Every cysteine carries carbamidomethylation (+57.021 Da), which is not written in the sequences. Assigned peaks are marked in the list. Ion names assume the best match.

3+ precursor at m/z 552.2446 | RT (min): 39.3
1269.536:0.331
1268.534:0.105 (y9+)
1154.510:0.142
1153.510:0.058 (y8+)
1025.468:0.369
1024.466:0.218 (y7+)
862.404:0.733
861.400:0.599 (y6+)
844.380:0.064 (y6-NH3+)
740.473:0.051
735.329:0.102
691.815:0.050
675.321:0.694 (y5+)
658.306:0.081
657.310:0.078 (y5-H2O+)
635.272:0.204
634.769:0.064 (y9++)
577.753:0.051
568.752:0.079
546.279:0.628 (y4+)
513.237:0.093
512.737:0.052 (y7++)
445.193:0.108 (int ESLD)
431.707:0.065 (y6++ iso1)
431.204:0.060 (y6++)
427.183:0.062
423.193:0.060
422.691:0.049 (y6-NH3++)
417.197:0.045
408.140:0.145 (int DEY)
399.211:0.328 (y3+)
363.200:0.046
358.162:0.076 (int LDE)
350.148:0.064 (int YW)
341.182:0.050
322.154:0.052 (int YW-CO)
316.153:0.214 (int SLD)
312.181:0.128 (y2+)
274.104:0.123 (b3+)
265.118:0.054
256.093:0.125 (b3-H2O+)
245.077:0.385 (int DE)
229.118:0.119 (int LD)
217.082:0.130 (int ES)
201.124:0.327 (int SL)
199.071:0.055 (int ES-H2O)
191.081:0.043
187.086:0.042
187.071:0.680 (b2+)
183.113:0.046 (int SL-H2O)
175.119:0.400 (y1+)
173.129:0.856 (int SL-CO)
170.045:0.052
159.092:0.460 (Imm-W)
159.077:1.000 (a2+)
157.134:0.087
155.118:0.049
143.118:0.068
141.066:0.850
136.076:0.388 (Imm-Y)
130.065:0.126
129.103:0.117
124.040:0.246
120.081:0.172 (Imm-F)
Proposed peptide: GESLDEYWEFSHR
Confidence: confident
PTMs: none
Chemical formula: C74H99N19O25
Monoisotopic mass: 1653.7059 Da
Precursor mass error: +3.6 ppm
Intensity explained: 68%
Backbone bonds with an ion: 11 of 12
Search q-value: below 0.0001
Stretches of unproven order: G1-E2

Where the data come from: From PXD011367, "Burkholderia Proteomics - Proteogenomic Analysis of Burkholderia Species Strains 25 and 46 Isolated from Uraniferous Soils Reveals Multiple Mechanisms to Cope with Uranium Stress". Sample species: Burkholderia sp. H5.7(2011). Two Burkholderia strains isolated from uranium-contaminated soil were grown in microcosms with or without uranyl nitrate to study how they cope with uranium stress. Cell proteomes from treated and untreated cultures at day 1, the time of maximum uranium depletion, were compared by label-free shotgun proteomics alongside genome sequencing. Conditions of this sample: strain: SRS-46; genome: SAMN08567954; material: cells; treatment: untreated (no uranium); dose: 0 µM uranium; time: 1 day; medium: 4 M medium with 0.04% yeast extract. Protein digestion was performed with trypsin. Source instrument: Q Exactive.